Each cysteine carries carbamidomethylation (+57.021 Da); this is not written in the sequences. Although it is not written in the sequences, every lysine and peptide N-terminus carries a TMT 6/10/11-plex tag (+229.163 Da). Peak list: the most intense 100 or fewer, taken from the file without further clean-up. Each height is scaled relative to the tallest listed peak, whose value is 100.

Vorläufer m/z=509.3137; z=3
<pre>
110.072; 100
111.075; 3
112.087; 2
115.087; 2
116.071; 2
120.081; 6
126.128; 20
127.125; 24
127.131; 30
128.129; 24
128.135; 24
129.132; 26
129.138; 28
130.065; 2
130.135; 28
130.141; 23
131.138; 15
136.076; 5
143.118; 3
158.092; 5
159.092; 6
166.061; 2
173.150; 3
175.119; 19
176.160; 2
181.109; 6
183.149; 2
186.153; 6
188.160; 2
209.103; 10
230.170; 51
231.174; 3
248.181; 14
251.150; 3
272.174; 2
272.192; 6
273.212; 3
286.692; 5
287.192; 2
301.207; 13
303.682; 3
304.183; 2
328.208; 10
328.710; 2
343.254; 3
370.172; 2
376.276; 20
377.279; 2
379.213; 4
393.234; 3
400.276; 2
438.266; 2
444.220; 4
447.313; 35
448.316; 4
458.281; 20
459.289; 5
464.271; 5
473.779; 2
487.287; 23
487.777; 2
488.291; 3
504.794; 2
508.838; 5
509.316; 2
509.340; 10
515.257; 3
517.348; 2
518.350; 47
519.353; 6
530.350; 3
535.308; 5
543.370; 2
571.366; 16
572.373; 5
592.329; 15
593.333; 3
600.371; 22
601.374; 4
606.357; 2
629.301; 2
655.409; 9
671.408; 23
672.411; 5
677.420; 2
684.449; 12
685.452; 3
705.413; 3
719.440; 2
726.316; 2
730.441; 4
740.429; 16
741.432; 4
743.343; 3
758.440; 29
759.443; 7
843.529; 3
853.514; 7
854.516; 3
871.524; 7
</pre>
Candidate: AWIASLHAAK, probability 99%
Elemental formula: C66[13C]8H118N16[15N]2O16; Monoisotopic mass: 1524.9182 Da; Mass error: +0.7 ppm; Cleavages seen: 9 of 9; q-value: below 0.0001; Source protein: HAD-superfamily hydrolase subfamily IA, variant 3 (Synpcc7942_1885, Q31M04); Position in protein: 77-86; Organism: Synechococcus elongatus; Measured neutral mass: 1524.919 Da
Annotated peaks: 110.07 (immonium H), 230.17 (whole tag), 518.35 (y3), 447.31 (y2), 127.13 (reporter ion), 758.44 (b5), 130.14 (reporter ion), 129.14 (reporter ion), 129.13 (reporter ion), 128.14 (reporter ion), 127.13 (reporter ion), 128.13 (reporter ion), 130.14 (reporter ion), 671.41 (b4), 487.29 (b2), 600.37 (b3), 376.28 (y1), 126.13 (reporter ion), 740.43 (b5-H2O), 131.14 (reporter ion), 301.21 (b1), 328.21 (y4²⁺), 209.10 (internal HA), 655.41 (y4), 759.44 (b5 isotope), 853.51 (b6-H2O), 871.52 (b6), 159.09 (immonium W), 519.35 (y3 isotope), 181.11 (internal HA-CO), 672.41 (b4 isotope), 741.43 (b5-H2O isotope), 601.37 (b3 isotope), 448.32 (y2 isotope), 730.44 (a5), 843.53 (a6), 273.21 (a1), 231.17 (whole tag isotope), 488.29 (b2 isotope), 111.08 (immonium H isotope), 854.52 (b6-H2O isotope), 251.15 (internal LH), 377.28 (y1 isotope), 504.79 (b7²⁺), 328.71 (y4²⁺ isotope), 509.32 (prec³⁺)

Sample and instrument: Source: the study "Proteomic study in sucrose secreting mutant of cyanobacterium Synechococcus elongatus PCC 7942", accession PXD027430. The sample comes from Synechococcus elongatus PCC 7942 = FACHB-805. Sample details: strain: PCC 7942. The sample was digested using trypsin. Measurements were performed with Q Exactive HF as the instrument.